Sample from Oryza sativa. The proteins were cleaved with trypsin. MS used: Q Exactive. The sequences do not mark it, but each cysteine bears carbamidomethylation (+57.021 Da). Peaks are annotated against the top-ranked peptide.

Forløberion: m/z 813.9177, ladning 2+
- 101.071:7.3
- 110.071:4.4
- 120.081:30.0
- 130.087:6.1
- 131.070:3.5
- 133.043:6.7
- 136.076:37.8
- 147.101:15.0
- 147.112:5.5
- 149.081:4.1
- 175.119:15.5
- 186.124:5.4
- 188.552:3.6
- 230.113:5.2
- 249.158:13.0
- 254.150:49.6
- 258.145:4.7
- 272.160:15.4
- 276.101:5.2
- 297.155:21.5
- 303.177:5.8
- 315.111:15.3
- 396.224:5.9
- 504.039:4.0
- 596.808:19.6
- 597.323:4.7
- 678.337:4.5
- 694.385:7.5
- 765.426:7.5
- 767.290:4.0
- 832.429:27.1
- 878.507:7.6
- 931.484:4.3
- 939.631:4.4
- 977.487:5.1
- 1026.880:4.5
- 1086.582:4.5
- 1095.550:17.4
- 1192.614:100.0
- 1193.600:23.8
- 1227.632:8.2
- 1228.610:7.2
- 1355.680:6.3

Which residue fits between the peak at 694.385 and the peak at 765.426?
Here the gap is 71.041, a match for alanine (A) with its residue mass of 71.037.

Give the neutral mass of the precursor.
First m/z − 1.00728, then × 2: 1625.821 Da.

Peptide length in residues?
15 amino acid residues.

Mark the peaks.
{"y1": 175.12, "y6": 694.39, "y7": 765.43, "y8": 878.51, "y10": 1095.55, "y11": 1192.61, "y11^2+": 596.81, "y12": 1355.68, "y12^2+": 678.34, "b3": 272.16, "b3-18": 254.15, "int(PGC)": 315.11, "imm F": 120.08, "imm C(cam)": 133.04, "imm Y": 136.08}

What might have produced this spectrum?
ASLYPGCIATTGLFR, probability 99%

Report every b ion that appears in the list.
b3.

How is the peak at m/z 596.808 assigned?
m/z 596.808 represents y11^2+, namely the last 11 residues (PGCIATTGLFR), charge 2+.